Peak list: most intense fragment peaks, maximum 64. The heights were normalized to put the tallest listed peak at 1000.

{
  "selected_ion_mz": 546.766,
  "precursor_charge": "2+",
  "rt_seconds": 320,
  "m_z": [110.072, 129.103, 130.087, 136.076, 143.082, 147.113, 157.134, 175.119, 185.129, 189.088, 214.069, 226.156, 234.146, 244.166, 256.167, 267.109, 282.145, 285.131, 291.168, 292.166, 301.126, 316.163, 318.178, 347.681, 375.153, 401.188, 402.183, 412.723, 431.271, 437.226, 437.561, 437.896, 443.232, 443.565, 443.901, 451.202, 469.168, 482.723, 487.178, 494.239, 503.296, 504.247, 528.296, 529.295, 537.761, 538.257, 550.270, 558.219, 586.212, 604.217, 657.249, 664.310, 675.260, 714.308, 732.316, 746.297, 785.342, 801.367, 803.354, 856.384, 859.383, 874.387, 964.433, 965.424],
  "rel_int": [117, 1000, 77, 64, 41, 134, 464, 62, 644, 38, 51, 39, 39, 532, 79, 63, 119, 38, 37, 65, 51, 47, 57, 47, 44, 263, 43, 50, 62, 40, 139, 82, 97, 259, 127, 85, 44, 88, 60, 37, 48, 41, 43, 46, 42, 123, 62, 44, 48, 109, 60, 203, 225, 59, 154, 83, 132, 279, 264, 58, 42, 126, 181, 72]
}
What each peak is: 147.113 y1, 234.146 y2, 291.168 y3, 451.202 y4, 550.270 y5, 664.310 y6, 801.367 y7, 401.188 y7(2+), 964.433 y8, 482.723 y8(2+), 292.166 b2, 859.383 b7, 129.103 y1-H2O, 130.087 y1-NH3, 785.342 b6-NH3, 537.761 parent-H2O(2+), 538.257 parent-NH3(2+), 110.072 imm(H), 136.076 imm(Y)
Call: KYHNVC[Carbamidomethyl]GSK (99%)
Calculated monoisotopic mass: 1091.5182 Da
Share of listed intensity explained: 38%
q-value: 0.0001
Residues the ladder does not order: none

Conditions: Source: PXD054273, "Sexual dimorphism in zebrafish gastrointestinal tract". Source species: Danio rerio. Sample conditions: material: gastrointestinal tract. Proteins were proteolysed with trypsin. The measurements used Q Exactive HF as the mass spectrometer and HCD for fragmentation.